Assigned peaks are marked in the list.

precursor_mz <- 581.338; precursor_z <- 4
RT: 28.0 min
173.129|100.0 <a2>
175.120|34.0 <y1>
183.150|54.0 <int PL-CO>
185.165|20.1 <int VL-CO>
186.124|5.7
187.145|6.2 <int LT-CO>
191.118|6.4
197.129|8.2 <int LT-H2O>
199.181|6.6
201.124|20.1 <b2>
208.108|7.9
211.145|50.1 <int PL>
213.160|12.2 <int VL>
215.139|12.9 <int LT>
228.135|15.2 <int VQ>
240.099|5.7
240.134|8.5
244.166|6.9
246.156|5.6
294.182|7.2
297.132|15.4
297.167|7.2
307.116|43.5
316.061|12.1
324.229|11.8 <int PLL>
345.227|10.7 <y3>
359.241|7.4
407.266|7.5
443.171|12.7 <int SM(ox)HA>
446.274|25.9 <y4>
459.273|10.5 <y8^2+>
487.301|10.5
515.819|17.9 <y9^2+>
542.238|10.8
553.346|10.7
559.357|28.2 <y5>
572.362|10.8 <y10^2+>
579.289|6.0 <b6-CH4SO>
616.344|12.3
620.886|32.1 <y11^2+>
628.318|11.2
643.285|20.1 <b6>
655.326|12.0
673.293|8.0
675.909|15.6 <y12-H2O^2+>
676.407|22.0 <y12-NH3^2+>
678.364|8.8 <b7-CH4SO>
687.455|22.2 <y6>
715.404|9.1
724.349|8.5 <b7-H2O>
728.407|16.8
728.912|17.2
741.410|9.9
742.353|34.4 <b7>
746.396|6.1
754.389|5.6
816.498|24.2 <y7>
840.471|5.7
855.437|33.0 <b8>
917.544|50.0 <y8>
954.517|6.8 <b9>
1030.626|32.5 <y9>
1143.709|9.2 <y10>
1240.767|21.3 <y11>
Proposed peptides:
1) SLSM(ox)HAVLVQPLLTEKITGLR (99%)
Modified residues: oxidation on M4
Chemical formula: C103H180N28O30S
Calculated mass: 2321.3141 Da
Explained intensity: 73%
Backbone bonds with an ion: 15 of 20
Source protein: Large ribosomal subunit protein uL23 (rplW, A0A0K2G9I7)
Protein's organism: Nitrospira moscoviensis
Order taken from the database: S1-L2, S3-A6, G19-L20

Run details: The sample is from Nitrospira moscoviensis. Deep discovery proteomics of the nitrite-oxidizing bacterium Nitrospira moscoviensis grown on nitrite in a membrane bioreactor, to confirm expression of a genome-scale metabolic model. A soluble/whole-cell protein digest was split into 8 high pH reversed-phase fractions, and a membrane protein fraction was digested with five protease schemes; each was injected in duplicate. Sample conditions: strain: M-1; genome: NZ_CP011801.1; material: cells; medium: NOB mineral salts medium with nitrite; setting: membrane bioreactor, steady state; extract: membrane protein fraction (DDM solubilised). The protein sample was treated with trypsin for digestion. Acquired on Q Exactive.